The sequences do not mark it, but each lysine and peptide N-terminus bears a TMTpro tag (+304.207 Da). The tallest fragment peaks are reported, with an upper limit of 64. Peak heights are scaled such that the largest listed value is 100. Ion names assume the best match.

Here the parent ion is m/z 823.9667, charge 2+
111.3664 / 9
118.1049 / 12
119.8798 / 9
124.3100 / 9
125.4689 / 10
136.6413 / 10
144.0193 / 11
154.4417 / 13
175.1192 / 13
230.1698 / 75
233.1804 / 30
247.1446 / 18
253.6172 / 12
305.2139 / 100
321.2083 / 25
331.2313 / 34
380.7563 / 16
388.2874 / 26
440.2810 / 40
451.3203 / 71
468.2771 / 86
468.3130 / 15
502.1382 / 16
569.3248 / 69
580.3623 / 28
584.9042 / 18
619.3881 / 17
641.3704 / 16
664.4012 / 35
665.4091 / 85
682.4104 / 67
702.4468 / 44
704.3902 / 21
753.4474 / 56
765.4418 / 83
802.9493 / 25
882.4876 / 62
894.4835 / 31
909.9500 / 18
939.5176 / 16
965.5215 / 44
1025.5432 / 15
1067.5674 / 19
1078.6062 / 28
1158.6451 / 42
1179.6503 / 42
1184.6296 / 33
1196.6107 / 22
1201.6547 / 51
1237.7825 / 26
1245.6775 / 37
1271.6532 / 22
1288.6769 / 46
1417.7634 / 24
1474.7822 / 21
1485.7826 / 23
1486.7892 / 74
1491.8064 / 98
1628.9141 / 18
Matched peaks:
  305.2139 cleaved tag
  468.2771 b_1
  765.4418 y_4
  451.3203 y_1
  569.3248 b_2
  682.4104 b_3
  882.4876 b_5
  753.4474 b_4
  965.5215 y_6
  1179.6503 y_8
  440.2810 a_1
  664.4012 b_3-H2O
  894.4835 y_5
  1078.6062 y_7
  580.3623 y_2
  1196.6107 b_8
  1067.5674 b_7
  939.5176 b_6
Assignment: YTIAEGQEK
Confidence: 0.99
Calculated monoisotopic mass: 1645.9172 Da
Mass error: +1.0 ppm
Matched intensity: 44%
Backbone bonds with an ion: 8 of 8
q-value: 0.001
Protein's organism: Mus musculus
Precursor neutral mass: 1645.919 Da

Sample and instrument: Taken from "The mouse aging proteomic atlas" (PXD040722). Sample organism: Mus musculus. Recorded for this sample: strain: C57BL/6J; genotype: wild type; mixed in run: ages 6, 15, 24 and 30 months. Protein cleavage by trypsin. Run on Orbitrap Fusion Lumos.